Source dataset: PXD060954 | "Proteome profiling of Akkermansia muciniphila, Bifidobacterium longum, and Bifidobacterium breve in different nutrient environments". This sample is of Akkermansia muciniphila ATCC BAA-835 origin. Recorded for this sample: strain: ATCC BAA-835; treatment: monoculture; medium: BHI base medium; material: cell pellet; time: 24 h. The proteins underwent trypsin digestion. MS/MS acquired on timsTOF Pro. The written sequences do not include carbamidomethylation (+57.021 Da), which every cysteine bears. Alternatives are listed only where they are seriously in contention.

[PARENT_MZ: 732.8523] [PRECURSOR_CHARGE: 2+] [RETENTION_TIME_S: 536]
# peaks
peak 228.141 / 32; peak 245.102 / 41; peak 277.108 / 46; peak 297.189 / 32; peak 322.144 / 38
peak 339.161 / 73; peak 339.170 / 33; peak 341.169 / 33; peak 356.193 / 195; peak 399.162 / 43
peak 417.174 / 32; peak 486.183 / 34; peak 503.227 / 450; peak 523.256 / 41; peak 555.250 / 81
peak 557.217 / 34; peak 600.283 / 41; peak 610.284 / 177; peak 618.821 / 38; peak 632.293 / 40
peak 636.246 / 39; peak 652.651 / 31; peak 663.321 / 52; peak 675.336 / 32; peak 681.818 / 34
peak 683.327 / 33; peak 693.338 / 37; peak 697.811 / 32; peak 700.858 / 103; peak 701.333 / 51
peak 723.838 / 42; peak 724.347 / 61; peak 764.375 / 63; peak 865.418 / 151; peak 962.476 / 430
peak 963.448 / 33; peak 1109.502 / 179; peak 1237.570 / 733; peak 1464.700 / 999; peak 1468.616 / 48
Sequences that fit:
1. NIQM[+15.9949]PTASSSGEVK (confidence 0.90)
Modifications: oxidation on M4; Theoretical neutral mass: 1463.6926 Da; Matched intensity: 81%; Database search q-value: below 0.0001; Species: Akkermansia muciniphila; Precursor neutral mass: 1463.690 Da
Fragment matches: 693.34 y7, 764.38 y8, 865.42 y9, 962.48 y10, 1109.50 y11, 555.25 y11++, 1237.57 y12, 356.19 b3, 503.23 b4, 600.28 b5, 701.33 b6, 675.34 y7-H2O, 523.26 y11-CH4SO++, 610.28 y12-H2O++, 339.17 b3-NH3, 683.33 b6-H2O, 723.84 prec-H2O++, 724.35 prec-NH3++, 1464.70 prec